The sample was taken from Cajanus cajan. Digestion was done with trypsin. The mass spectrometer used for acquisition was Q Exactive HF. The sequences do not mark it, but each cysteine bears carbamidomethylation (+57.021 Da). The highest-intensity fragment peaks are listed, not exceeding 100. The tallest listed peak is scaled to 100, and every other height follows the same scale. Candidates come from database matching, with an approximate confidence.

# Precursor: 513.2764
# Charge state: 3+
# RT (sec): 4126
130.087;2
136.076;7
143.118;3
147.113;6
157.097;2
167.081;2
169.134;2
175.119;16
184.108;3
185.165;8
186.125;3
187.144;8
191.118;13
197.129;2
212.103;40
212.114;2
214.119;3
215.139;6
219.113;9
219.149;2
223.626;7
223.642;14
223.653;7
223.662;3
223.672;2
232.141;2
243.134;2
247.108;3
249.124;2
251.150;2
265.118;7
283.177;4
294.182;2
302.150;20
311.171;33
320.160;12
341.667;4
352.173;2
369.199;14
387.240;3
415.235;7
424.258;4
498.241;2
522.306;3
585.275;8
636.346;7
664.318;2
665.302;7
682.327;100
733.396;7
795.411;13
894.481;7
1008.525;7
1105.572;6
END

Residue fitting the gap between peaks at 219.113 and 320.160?
The distance between the peaks is 101.047, which fits the residue mass of threonine (T), 101.048.

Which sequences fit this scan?
FATIPNVIPSEHGR - 0.99

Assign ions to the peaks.
y1 175.119
internal PN-CO 184.108
internal NV-CO 186.125
internal TI-CO 187.144
a2 191.118
internal TI-H2O 197.129
internal PN 212.103
internal NV 214.119
internal TI 215.139
b2 219.113
y2 232.141
b3-H2O 302.150
internal PNV 311.171
b3 320.160
y6^2 341.667
y3-NH3 352.173
y3 369.199
b4-H2O 415.235
internal IPNV 424.258
y4 498.241
y5 585.275
y6-H2O 664.318
y6-NH3 665.302
y6 682.327
y7 795.411
y8 894.481
y9 1008.525
y10 1105.572

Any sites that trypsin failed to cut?
No.

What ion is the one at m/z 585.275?
At m/z 585.275: y5, corresponding to the last 5 residues (SEHGR), charge 1+.

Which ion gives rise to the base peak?
Peak at m/z 682.327, assigned y6: the last 6 residues (PSEHGR), charge 1+.